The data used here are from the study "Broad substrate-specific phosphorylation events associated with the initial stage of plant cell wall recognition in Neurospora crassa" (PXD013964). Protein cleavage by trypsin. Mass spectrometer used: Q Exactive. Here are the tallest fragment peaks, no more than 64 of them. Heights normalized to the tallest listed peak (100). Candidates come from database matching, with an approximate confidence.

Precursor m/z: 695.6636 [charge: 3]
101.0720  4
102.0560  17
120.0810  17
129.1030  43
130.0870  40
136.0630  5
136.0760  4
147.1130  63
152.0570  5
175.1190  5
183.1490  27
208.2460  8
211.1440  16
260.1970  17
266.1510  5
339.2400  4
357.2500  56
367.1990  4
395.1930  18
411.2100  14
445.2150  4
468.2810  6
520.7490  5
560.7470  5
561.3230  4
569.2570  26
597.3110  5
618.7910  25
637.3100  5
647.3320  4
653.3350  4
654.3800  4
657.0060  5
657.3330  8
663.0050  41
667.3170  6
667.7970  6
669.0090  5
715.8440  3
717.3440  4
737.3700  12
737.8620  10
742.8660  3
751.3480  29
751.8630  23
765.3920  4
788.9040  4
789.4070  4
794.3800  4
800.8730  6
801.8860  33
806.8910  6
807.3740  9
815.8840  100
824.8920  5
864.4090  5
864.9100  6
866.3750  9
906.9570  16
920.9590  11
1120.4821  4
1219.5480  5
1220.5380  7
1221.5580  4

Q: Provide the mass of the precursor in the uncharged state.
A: Subtract 1.00728 from the m/z and multiply the result by 3: 2083.969 Da.

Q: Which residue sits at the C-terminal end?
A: K, that is, lysine.

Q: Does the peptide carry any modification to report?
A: Affirmative: phosphorylation on S3.

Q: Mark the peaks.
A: y1 +K 147.1130, y2 +L 260.1970, y3 +P 357.2500, y6 +PAE 654.3800, y10(2+) 561.3230, y14(2+) 788.9040, y16(3+) +GR 597.3110, y1-H2O 129.1030, y1-NH3 130.0870, y3-H2O 339.2400, y4-H2O 468.2810, b5-H3PO4 411.2100, b7-H3PO4 637.3100, b8-H3PO4 751.3480, b9-H3PO4 866.3750, b11-H3PO4(2+) 569.2570, b12-H3PO4(2+) 618.7910, b13-H3PO4(2+) 667.3170, b14-H3PO4(2+) 715.8440, b16-H3PO4(2+) 815.8840, b17-H3PO4(2+) 864.4090, b18-H3PO4(2+) 920.9590, a2 101.0720, p-H3PO4(3+) 663.0050, int. PL-CO 183.1490, int. PL 211.1440, int. PPA 266.1510, int. PPAE 395.1930, imm. E 102.0560, y14(2+) M+1 789.4070, b17-H3PO4(2+) M+1 864.9100

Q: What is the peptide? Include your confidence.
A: AGS(ph)GRPENDRDVPPAEPLK
Chance of being right: 99%